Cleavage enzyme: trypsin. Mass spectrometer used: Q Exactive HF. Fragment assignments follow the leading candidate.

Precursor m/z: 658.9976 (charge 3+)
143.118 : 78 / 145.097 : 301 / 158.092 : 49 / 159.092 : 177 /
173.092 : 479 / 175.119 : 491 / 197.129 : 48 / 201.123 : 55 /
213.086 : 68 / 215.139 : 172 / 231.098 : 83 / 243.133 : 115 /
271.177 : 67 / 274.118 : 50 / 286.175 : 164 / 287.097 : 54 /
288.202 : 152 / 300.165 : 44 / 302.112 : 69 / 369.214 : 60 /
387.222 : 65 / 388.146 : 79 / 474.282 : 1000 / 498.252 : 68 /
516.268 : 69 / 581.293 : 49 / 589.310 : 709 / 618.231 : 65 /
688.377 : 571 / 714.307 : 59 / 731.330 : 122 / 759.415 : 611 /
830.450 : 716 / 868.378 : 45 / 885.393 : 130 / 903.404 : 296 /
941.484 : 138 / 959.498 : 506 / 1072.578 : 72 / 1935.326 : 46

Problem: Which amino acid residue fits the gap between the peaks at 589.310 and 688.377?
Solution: Observed 99.067, residue mass 99.068, matched to valine (V).

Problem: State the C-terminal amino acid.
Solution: Arginine (R).

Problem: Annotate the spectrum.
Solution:
- 145.097: a2
- 158.092: y1-NH3
- 159.092: Imm-W
- 173.092: b2
- 175.119: y1
- 197.129: LT-H2O internal
- 213.086: TE-H2O internal
- 215.139: LT internal
- 231.098: TE internal
- 243.133: IE internal
- 271.177: y2-NH3
- 274.118: DW-CO internal
- 286.175: b3
- 287.097: NGD internal
- 288.202: y2
- 302.112: DW internal
- 369.214: b4-H2O
- 387.222: b4
- 388.146: TNGD internal
- 474.282: y3
- 498.252: b5-H2O
- 516.268: b5
- 589.310: y4
- 688.377: y5
- 759.415: y6
- 830.450: y7
- 885.393: b9-H2O
- 903.404: b9
- 941.484: y8-H2O
- 959.498: y8
- 1072.578: y9

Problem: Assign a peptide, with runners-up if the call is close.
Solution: TALTETNGDIEAAVDWLR
ID confidence: 0.99
Not ruled out: none found